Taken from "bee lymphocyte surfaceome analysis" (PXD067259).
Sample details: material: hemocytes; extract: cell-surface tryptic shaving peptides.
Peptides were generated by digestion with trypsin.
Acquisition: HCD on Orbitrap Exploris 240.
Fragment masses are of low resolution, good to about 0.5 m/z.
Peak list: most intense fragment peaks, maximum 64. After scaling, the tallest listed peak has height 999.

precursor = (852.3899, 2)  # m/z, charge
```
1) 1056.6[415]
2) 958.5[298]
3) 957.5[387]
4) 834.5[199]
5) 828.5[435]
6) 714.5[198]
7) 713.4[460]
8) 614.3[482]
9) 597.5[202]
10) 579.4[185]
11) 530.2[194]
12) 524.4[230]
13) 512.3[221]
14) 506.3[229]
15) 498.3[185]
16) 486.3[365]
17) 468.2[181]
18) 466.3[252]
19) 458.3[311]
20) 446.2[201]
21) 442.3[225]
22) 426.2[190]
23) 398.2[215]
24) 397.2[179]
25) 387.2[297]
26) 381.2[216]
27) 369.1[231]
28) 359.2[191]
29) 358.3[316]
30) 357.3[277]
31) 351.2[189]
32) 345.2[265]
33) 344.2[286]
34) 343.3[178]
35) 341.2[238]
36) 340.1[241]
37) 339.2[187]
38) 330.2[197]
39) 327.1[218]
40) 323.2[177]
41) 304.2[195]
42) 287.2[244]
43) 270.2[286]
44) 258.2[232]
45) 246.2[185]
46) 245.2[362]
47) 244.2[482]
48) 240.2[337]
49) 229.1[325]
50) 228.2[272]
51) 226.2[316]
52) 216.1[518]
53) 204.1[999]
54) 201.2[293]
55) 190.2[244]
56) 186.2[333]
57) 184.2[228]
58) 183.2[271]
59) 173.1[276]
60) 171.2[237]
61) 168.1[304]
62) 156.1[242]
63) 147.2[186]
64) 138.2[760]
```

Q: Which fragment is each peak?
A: 173.1 [y_2-NH3], 190.2 [y_2], 240.2 [b_2-H2O], 258.2 [b_2], 304.2 [y_3], 387.2 [b_3], 458.3 [a_4], 468.2 [b_4-H2O], 486.3 [b_4], 530.2 [y_5-NH3], 614.3 [b_5], 713.4 [b_6], 714.5 [b_6 13C], 828.5 [b_7], 957.5 [b_8], 958.5 [b_8 13C], 1056.6 [b_9]

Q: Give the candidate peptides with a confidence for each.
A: KEEVQVDEVTNENNG
Confidence in the match: high, 99%

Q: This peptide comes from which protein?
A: Pinin (409672, A0A7M7GSY2), residues 437 to 451.

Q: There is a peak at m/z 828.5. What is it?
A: That's b_7 at m/z 828.5, in other words the first 7 residues (KEEVQVD), charge 1+.

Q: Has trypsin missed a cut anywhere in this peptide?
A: Yes; the enzyme missed 1, after K1.